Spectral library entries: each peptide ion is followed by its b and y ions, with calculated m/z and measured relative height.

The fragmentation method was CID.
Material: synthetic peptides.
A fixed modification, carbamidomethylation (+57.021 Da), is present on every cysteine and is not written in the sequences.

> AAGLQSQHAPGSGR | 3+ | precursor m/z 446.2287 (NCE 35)
143.081 4 b2
175.119 1 y1
188.601 1 y4^2+
200.103 2 b3
232.140 1 y2
237.127 2 y5^2+
272.646 1 y6^2+
313.187 4 b4
319.172 1 y3
341.175 3 y7^2+
376.194 1 y4
397.201 2 b8^2+
405.204 1 y8^2+
432.720 5 b9^2+
441.246 1 b5
448.720 1 y9^2+
473.247 11 y5
481.246 1 b10^2+
509.757 1 b11^2+
512.750 26 y10^2+
528.278 1 b6
544.284 2 y6
553.273 1 b12^2+
569.292 6 y11^2+
581.784 1 b13^2+
597.802 100 y12^2+
633.321 5 y13^2+
656.336 1 b7
681.343 1 y7
793.395 1 b8
809.401 1 y8
864.432 1 b9
896.433 1 y9
1194.597 1 y12

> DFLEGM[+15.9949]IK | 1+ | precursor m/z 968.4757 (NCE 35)
376.187 5 b3
407.232 5 y3
464.254 32 y4
505.229 4 b4
562.251 5 b5
593.296 26 y5
706.380 19 y6
709.286 29 b6
822.370 31 b7
853.449 100 y7

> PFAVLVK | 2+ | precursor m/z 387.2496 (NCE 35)
147.113 10 y1
245.128 23 b2
246.181 7 y2
316.166 15 b3
338.723 1 y6^2+
359.265 9 y3
415.234 7 b4
458.334 9 y4
528.318 19 b5
529.371 100 y5
627.386 10 b6
676.439 48 y6

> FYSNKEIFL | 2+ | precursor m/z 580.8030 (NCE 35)
279.170 56 y2
311.139 26 b2
325.200 1 y5^2+
382.221 1 y6^2+
385.179 1 b6^2+
392.254 3 y3
398.171 4 b3
425.737 1 y7^2+
441.721 5 b7^2+
507.269 35 y8^2+
512.214 3 b4
515.256 74 b8^2+
521.297 2 y4
640.309 5 b5
649.392 3 y5
763.435 6 y6
769.352 9 b6
850.467 80 y7
882.436 100 b7
1013.530 4 y8
1029.504 42 b8

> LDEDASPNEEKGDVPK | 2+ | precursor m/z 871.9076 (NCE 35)
244.166 2 y2
343.234 13 y3
358.161 1 b3
451.235 1 y8^2+
458.261 1 y4
473.188 6 b4
508.256 1 y9^2+
515.282 11 y5
544.225 5 b5
556.783 10 y10^2+
600.299 8 y11^2+
631.257 6 b6
635.817 18 y12^2+
643.281 14 b12^2+
643.377 14 y6
693.331 16 y13^2+
700.794 1 b13^2+
728.310 1 b7
750.328 3 b14^2+
757.852 72 y14^2+
772.420 13 y7
798.855 1 b15^2+
815.366 9 y15^2+
842.353 2 b8
901.463 4 y8
971.395 4 b9
1015.505 4 y9
1100.438 8 b10
1112.558 100 y10
1199.590 40 y11
1228.533 3 b11
1270.627 16 y12
1285.554 3 b12
1385.654 3 y13
1400.581 34 b13
1499.650 68 b14
1514.697 1 y14
1596.702 1 b15

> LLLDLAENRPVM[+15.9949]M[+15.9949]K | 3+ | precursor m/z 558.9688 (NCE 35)
221.095 1 y3^2+
227.175 7 b2
270.630 1 y4^2+
294.148 1 y2
319.156 1 y5^2+
340.259 1 b3
397.207 1 y6^2+
441.184 1 y3
454.228 2 y7^2+
455.286 2 b4
518.749 2 y8^2+
519.801 1 b9^2+
540.252 1 y4
554.268 1 y9^2+
568.327 1 b10^2+
568.370 1 b5
610.810 3 y10^2+
617.861 1 b11^2+
637.305 2 y5
639.408 1 b6
668.323 10 y11^2+
691.379 1 b12^2+
724.865 100 y12^2+
764.897 1 b13^2+
768.450 1 b7
781.407 6 y13^2+
793.406 1 y6
882.493 1 b8
907.449 1 y7
1220.613 1 y10
1234.715 1 b11

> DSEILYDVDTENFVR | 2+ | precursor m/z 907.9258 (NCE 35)
274.187 5 y2
332.109 9 b3
421.256 8 y3
445.193 26 b4
490.246 1 y8^2+
535.299 40 y4
558.277 34 b5
629.291 2 y10^2+
664.341 23 y5
685.833 4 y11^2+
721.340 43 b6
742.375 11 y12^2+
765.389 32 y6
806.896 4 y13^2+
836.367 23 b7
850.412 3 y14^2+
880.416 95 y7
935.436 49 b8
979.484 32 y8
1050.463 16 b9
1094.511 92 y9
1151.510 18 b10
1257.575 100 y10
1280.553 18 b11
1370.659 42 y11
1394.596 8 b12
1483.743 3 y12
1541.664 14 b13
1612.785 1 y13
1640.733 19 b14
1699.817 1 y14

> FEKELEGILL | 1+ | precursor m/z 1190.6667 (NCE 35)
405.213 1 b3
415.292 1 y4
534.256 4 b4
544.334 1 y5
647.340 10 b5
657.418 2 y6
776.383 22 b6
786.461 1 y7
833.404 7 b7
914.556 7 y8
946.488 98 b8
1043.598 1 y9
1059.572 100 b9

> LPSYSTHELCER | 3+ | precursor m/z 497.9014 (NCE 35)
175.119 1 y1
211.144 9 b2
232.600 1 y3^2+
289.142 1 y4^2+
298.176 1 b3
304.162 1 y2
353.663 1 y5^2+
393.693 3 b7^2+
422.193 9 y6^2+
458.214 6 b8^2+
461.239 9 b4
464.192 4 y3
472.716 3 y7^2+
514.756 1 b9^2+
516.232 10 y8^2+
548.271 1 b5
577.276 5 y4
594.771 1 b10^2+
597.764 10 y9^2+
641.280 91 y10^2+
649.319 1 b6
659.293 2 b11^2+
689.806 100 y11^2+
706.319 15 y5
786.378 1 b7
843.378 1 y6
915.421 1 b8
944.425 1 y7
1028.505 1 b9
1031.458 1 y8
1194.521 1 y9

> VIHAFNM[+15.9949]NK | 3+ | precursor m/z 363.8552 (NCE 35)
131.081 1 y2^2+
147.113 7 y1
211.132 2 b4^2+
213.160 4 b2
261.156 11 y2
284.666 5 b5^2+
335.155 6 y5^2+
341.687 14 b6^2+
350.219 9 b3
370.673 1 y6^2+
408.191 20 y3
415.205 5 b7^2+
421.256 4 b4
439.203 41 y7^2+
472.226 8 b8^2+
495.745 100 y8^2+
522.234 25 y4
568.324 4 b5
669.302 3 y5
682.367 3 b6
740.340 6 y6
829.403 1 b7
877.398 1 y7